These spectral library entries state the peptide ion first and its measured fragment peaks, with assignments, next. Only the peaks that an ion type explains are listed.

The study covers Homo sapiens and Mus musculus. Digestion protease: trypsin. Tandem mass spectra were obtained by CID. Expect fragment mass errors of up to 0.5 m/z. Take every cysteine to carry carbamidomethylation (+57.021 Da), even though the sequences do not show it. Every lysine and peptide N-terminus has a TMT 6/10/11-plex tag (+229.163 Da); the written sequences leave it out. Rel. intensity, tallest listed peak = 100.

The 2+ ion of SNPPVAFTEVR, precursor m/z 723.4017
	(274.07,50) [y2]
	(317.29,17) [b1]
	(403.12,23) [y3 or a2]
	(431.22,47) [b2]
	(432.24,10) [b2 iso1]
	(528.44,14) [b3]
	(651.28,5) [y5]
	(714.74,100) [precursor-18^2+]
	(795.46,20) [b6]
	(914.47,5) [a7]
	(918.45,17) [y8]
	(942.59,15) [b7]
	(943.62,5) [b7 iso1]
	(997.67,5) [y9-18]
	(1015.49,82) [y9]
	(1016.56,53) [y9 iso1]
	(1129.47,29) [y10]
	(1130.63,8) [y10 iso1]
	(1154.35,6) [b9-18]
	(1155.27,6) [b9-18 iso1]
	(1172.44,55) [b9]
	(1173.62,17) [b9 iso1]
	(1271.60,21) [b10]
Conf.: 99%

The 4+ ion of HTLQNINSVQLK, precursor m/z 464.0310
	(309.35,33) [y3^2+]
	(376.27,25) [y1]
	(377.27,5) [y1 iso1]
	(489.38,38) [y2]
	(490.48,6) [y2 iso1]
	(525.71,14) [b7^2+]
	(560.45,45) [b8-18^2+]
	(569.59,65) [b8^2+]
	(610.04,49) [b9-18^2+]
	(617.43,100) [y3]
	(618.93,89) [b9^2+]
	(683.22,33) [b10^2+]
Conf.: 95%

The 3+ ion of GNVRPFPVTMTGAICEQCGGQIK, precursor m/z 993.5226
	(376.19,44) [y1]
	(489.26,26) [y2]
	(665.00,11) [b10^2+]
	(674.32,26) [y4]
	(715.44,13) [b11^2+]
	(731.39,57) [y5]
	(732.41,22) [y5 iso1]
	(891.45,53) [y6]
	(892.42,34) [y6 iso1]
	(980.92,66) [b16^2+]
	(1002.41,17) [y7-17]
	(1003.45,11) [y7-17 iso1]
	(1019.42,24) [y7]
	(1020.49,16) [y7 iso1]
	(1044.45,25) [b17^2+]
	(1131.44,10) [y8-17]
	(1148.36,32) [y8]
	(1149.43,18) [y8 iso1]
	(1181.70,31) [b20^2+]
	(1302.37,100) [b22^2+]
	(1308.44,65) [y9]
	(1309.35,42) [y9 iso1]
Conf.: 99%